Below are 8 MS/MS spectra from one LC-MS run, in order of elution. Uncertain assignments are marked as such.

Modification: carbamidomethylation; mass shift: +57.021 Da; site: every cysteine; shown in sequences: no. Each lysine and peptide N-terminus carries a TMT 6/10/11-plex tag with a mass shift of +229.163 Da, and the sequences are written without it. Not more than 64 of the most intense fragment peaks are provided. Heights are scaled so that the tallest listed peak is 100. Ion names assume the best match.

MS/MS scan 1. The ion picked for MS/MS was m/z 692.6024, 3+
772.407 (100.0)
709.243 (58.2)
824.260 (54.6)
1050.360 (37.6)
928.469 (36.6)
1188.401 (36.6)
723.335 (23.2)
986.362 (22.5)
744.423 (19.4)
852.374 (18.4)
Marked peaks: y5 (709.24) | y6 (824.26) | y8 (1050.36) | b8-98 (928.47) | b5 (723.34) | y8-64 (986.36) | b6 (852.37)
Ranked matches: {"ASS[+79.9663]PAESSPEDSGY[+79.9663]M[+15.9949]R": 0.55, "ASSPAESS[+79.9663]PEDSGY[+79.9663]M[+15.9949]R": 0.15, "AS[+79.9663]SPAESSPEDSGY[+79.9663]M[+15.9949]R": 0.10, "another sequence or form": 0.20}
Positional isomers that this scan does not fully resolve.
Observed mass: 2074.785 Da

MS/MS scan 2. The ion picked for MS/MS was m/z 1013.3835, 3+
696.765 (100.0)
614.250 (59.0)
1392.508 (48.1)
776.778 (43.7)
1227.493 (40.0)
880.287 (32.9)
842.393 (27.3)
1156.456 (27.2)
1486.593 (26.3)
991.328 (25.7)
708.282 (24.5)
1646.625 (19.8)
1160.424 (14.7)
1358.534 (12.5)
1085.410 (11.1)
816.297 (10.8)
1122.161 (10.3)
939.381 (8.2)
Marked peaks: y11^2 (696.77) | y11 (1392.51) | y12^2 (776.78) | b11 (1227.49) | y6 (880.29) | b8 (842.39) | b10 (1156.46) | b14 (1486.59) | y7-17 (991.33) | b15 (1646.63) | y9-64 (1160.42) | b12 (1358.53) | b9 (1085.41) | y6-64 (816.30)
Ranked matches: {"DGGGPGGDY[+79.9663]AAMGACPASEQGY[+79.9663]EEM[+15.9949]R": 0.90}
Share of listed intensity explained: 81%
Observed mass: 3037.129 Da

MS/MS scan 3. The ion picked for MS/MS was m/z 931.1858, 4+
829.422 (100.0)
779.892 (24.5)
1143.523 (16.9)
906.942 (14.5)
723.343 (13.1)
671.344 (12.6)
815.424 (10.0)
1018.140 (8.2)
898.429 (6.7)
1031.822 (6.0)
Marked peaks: b12^2 (829.42) | b11^2 (779.89) | y10 (1143.52) | b10^2 (723.34) | y6 (671.34)
Ranked matches: {"EPGRPTPTY[+79.9663]HLVPNTSQS[+79.9663]QVEEDVSSPPQR": 0.15, "EPGRPTPTY[+79.9663]HLVPNTS[+79.9663]QSQVEEDVSSPPQR": 0.10, "EPGRPTPTY[+79.9663]HLVPNT[+79.9663]SQSQVEEDVSSPPQR": 0.10, "EPGRPT[+79.9663]PTYHLVPNTSQS[+79.9663]QVEEDVSSPPQR": 0.05, "another sequence or form": 0.60}
Positional isomers that this scan does not fully resolve.
Observed mass: 3720.714 Da

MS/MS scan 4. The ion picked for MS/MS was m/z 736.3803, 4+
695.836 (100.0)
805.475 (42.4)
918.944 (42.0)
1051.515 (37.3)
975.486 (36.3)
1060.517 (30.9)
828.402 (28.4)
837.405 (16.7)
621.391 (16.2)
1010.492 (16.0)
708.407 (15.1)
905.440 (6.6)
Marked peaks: b7^2 (695.84) | y6 (805.48) | b11^2 (918.94) | b12^2 (975.49) | b14-18^2 (1060.52) | b10-18^2 (828.40) | b10^2 (837.41) | y4 (621.39) | b13-17^2 (1010.49) | y5 (708.41)
Ranked matches: {"DTCY[+79.9663]SPKPSVYLSTPSSASK": 0.85, "another sequence or form": 0.15}
Share of listed intensity explained: 89%
Observed mass: 2941.492 Da

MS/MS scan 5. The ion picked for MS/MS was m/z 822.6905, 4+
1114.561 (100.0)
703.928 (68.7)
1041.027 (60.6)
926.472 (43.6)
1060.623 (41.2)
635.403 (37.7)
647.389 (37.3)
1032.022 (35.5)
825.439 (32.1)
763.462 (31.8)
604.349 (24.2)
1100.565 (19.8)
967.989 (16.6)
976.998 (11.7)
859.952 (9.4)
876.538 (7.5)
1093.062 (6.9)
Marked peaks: b15^2 (1114.56) | b9^2 (703.93) | b14^2 (1041.03) | b12^2 (926.47) | y8 (1060.62) | y4 (635.40) | b8^2 (647.39) | b14-18^2 (1032.02) | b10^2 (825.44) | y5 (763.46) | y9^2 (604.35) | b13-18^2 (967.99) | b13^2 (977.00) | b11-18^2 (859.95) | y6 (876.54)
Ranked matches: {"KTPQGPPEIY[+79.9663]SDTQFPSLQSTAK": 0.90}
Share of listed intensity explained: 95%
Observed mass: 3286.733 Da

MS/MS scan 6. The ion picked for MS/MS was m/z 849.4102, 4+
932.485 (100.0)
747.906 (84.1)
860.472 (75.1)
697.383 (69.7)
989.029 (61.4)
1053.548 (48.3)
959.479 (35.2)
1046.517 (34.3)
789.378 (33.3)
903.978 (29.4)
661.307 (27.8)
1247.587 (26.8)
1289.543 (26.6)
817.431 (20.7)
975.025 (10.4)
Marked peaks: b13^2 (932.49) | b9^2 (747.91) | b11^2 (860.47) | b8^2 (697.38) | b14^2 (989.03) | b15^2 (1053.55) | y8 (959.48) | y9 (1046.52) | y6 (789.38) | b12^2 (903.98) | y5 (661.31) | y10 (1289.54)
Ranked matches: {"SQSEYKPDTPQSGLEY[+79.9663]SGIQELEDR": 0.90}
Share of listed intensity explained: 92%
Observed mass: 3393.612 Da

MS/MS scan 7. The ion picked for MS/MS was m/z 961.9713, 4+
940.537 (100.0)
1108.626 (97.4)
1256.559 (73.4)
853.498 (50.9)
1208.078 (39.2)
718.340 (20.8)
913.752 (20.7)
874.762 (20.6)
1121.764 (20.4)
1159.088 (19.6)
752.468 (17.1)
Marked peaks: b7 (940.54) | b9 (1108.63) | y19^2 (1256.56) | b6 (853.50) | y10^2 (718.34)
Ranked matches: {"TQTPPVSPAPQPTEERLPSS[+79.9663]PVY[+79.9663]EDAASFK": 0.30, "TQTPPVSPAPQPTEERLPSS[+79.9663]PVYEDAAS[+79.9663]FK": 0.05, "TQTPPVSPAPQPTEERLPS[+79.9663]SPVY[+79.9663]EDAASFK": 0.05, "TQTPPVSPAPQPT[+79.9663]EERLPSSPVY[+79.9663]EDAASFK": 0.05, "another sequence or form": 0.55}
Positional isomers that this scan does not fully resolve.
Observed mass: 3843.856 Da

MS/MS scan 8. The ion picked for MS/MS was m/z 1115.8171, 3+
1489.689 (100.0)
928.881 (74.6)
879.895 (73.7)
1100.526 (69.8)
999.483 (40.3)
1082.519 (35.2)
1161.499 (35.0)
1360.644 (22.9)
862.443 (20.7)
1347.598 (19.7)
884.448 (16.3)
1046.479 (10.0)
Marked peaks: b10 (1489.69) | y17^2 (928.88) | y17-98^2 (879.90) | b7 (1100.53) | b6 (999.48) | b7-18 (1082.52) | y11-98 (1161.50) | b9 (1360.64) | y8 (862.44) | y13-98 (1347.60) | b5 (884.45) | y10-98 (1046.48)
Ranked matches: {"GIQLY[+79.9663]DTPYEPEGQSVDS[+79.9663]DSESTVSPR": 0.65, "GIQLY[+79.9663]DTPYEPEGQSVDSDSESTVS[+79.9663]PR": 0.10, "GIQLY[+79.9663]DTPYEPEGQSVDSDS[+79.9663]ESTVSPR": 0.05, "another sequence or form": 0.20}
Positional isomers that this scan does not fully resolve.
Observed mass: 3344.429 Da

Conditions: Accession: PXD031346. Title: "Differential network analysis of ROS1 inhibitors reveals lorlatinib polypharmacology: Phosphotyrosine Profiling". The sample was sourced from Homo sapiens. Cell lysates digested; phosphotyrosine peptides enriched by anti-pY immunoaffinity (PTMScan), TMT 11-plex labelled with DMSO bulk calibrator channel, pooled, IMAC-enriched, spiked with retention-time peptides; LC-MS/MS on Q Exactive. Proteins were subjected to digestion with trypsin. Acquisition was done on Q Exactive.